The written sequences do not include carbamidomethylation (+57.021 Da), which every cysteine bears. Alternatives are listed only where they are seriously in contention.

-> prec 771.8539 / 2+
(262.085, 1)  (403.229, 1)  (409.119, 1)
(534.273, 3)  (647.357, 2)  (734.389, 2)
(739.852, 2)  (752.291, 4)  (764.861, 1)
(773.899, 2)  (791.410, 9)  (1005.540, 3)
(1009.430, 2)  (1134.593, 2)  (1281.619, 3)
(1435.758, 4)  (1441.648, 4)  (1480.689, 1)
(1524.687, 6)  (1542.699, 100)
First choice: TCM[+15.9949]EK[+86.0368]GSIMLDR - 0.90
Modifications: oxidation on M3 and hydroxyisobutyrylation on K5 | Molecular formula: C61H107N17O23S3 | Theoretical neutral mass: 1541.6888 Da | Error: +2.9 ppm | Intensity explained: 91% | Backbone bonds with an ion: 9 of 11 | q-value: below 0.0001 | Protein's organism: Mus musculus | Measured neutral mass: 1541.693 Da | Stretches of unproven order: L10-R12
Marked peaks: {"y3 +LDR": 403.229, "y4 +M": 534.273, "y5 +I": 647.357, "y6 +S": 734.389, "y7 +G": 791.410, "y8 +K[+86.0368]": 1005.540, "y9 +E": 1134.593, "y10 +M[+15.9949]": 1281.619, "y11 +C": 1441.648, "b2 +TC": 262.085, "b3 +M[+15.9949]": 409.119, "b5 +EK[+86.0368]": 752.291, "b8 +GSI": 1009.430, "parent-CH4SO^2+": 739.852, "parent": 1542.699}

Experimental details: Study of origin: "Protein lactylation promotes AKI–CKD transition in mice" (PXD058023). Species sampled: Mus musculus. Conditions of this sample: material: kidney. Protease used: trypsin. Measurements were performed with timsTOF Pro as the instrument. Multiply charged fragments may be listed at their singly charged m/z, since the data were charge-deconvoluted.